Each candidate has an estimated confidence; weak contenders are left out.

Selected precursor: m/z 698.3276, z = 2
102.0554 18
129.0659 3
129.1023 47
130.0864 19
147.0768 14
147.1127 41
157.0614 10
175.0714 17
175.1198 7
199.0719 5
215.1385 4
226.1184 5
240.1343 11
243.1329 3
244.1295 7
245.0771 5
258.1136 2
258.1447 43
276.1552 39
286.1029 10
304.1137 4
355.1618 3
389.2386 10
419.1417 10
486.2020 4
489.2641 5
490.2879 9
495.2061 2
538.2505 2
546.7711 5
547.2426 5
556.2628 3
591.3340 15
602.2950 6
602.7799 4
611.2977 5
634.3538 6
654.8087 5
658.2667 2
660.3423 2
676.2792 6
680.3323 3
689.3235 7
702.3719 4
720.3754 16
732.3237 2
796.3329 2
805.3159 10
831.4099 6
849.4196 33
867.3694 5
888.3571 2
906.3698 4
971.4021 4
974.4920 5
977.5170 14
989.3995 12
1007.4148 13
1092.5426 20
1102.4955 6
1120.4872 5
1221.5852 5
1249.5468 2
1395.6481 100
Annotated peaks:
y_1 +K	147.1127
y_2 +E	276.1552
y_3 +I	389.2386
y_4 +T	490.2879
y_5 +T	591.3340
y_6 +E	720.3754
y_7 +E	849.4196
y_8 +K	977.5170
y_8++	489.2641
y_9 +D	1092.5426
y_9++	546.7711
y_10 +E	1221.5852
y_10++	611.2977
y_11++ +S	654.8087
b_2 +SS	175.0714
b_3 +E	304.1137
b_4 +D	419.1417
b_5 +K	547.2426
b_6 +E	676.2792
b_7 +E	805.3159
b_8 +T	906.3698
b_9 +T	1007.4148
b_10 +I	1120.4872
b_11 +E	1249.5468
y_1-H2O	129.1023
y_1-NH3	130.0864
y_2-H2O	258.1447
y_6-H2O	702.3719
y_7-H2O	831.4099
y_10-H2O++	602.2950
y_10-NH3++	602.7799
b_2-H2O	157.0614
b_3-H2O	286.1029
b_6-H2O	658.2667
b_8-H2O	888.3571
b_9-H2O	989.3995
b_9-H2O++	495.2061
b_10-H2O	1102.4955
a_2	147.0768
precursor-H2O++	689.3235
precursor	1395.6481
internal TI	215.1385
internal IE	243.1329
internal DK	244.1295
internal ED	245.0771
imm E	102.0554
Leading candidate: SSEDKEETTIEK 99%
Modifications: none
Formula: C56H94N14O27
Monoisotopic mass: 1394.6413 Da
Explained intensity: 89%
Backbone bonds with an ion: 11 of 11
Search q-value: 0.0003
Protein match: Pre-rRNA-processing protein ESF1 (ESF1, Q06344)
Location: 424-435
Precursor neutral mass: 1394.641 Da
Stretches of unproven order: none

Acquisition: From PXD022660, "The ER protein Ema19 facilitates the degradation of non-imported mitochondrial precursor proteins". Species in the dataset: Chlamydomonas reinhardtii and Saccharomyces cerevisiae. Conditions of this sample: material: cell lysate; medium: full medium with 2% glucose; extract: GFP-Trap co-immunoprecipitation, on-bead tryptic digest. Cleavage enzyme: trypsin. Data acquired on Q Exactive HF. The peak lists were processed by MaxQuant, which moves fragments of known charge to their 1+ m/z.